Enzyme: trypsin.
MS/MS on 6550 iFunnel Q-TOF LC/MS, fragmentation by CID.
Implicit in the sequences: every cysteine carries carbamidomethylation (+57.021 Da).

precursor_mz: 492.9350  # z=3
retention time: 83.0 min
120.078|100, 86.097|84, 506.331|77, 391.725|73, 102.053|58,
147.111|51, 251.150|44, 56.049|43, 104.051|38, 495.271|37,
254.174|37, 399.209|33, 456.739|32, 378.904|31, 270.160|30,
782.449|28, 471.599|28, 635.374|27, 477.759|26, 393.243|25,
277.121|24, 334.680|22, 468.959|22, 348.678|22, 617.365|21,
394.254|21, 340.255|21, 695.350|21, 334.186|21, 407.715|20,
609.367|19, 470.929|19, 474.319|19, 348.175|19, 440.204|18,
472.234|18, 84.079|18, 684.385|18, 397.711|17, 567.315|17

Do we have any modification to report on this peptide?
Modifications to report: none.

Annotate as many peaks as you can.
84.079 (immonium K-NH3); 86.097 (immonium L/I); 102.053 (immonium E); 104.051 (immonium M); 120.078 (immonium F); 147.111 (y1); 251.150 (internal-LH); 348.175 (b6(2+)); 391.725 (y6(2+)); 393.243 (y3); 495.271 (b4); 506.331 (y4); 617.365 (y5-H2O); 635.374 (y5); 695.350 (b6); 782.449 (y6)

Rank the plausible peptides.
MLHIAEFELFVK [very strong]

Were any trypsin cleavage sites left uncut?
The peptide contains none.

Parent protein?
Mediator-associated protein 1 (L484_014842, W9QER5, Morus notabilis), residues 275 to 286.

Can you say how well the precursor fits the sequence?
The theoretical value, m/z 492.9355, yields a relative error of -1.0 ppm.